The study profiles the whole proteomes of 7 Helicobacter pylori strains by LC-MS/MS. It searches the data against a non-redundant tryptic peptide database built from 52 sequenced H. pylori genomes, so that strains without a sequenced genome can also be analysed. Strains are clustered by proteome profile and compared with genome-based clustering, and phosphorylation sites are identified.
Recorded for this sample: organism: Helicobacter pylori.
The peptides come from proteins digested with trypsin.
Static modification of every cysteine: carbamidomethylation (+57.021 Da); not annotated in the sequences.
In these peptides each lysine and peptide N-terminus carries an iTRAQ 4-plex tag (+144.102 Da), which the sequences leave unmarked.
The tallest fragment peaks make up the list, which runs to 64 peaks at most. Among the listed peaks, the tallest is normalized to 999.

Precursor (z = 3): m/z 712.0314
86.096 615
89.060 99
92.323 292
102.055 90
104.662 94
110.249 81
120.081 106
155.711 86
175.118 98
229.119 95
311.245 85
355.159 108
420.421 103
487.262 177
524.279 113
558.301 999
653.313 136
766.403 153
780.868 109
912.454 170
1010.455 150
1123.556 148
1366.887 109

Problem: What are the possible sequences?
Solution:
- NVEAPQEVIDELETTFR (confidence 99%)

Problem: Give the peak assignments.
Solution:
86.096,imm. L/I
102.055,imm. E
120.081,imm. F
175.118,y1
229.119,int VE
355.159,int PQE
487.262,b3
524.279,y4
558.301,b4
653.313,y5
766.403,y6
912.454,b7
1010.455,y8
1123.556,y9

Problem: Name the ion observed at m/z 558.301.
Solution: m/z 558.301 is b4: the first 4 residues (NVEA), charge 1+.

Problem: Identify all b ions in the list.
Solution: b3, b4 and b7.

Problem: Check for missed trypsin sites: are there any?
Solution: Missed sites: 0.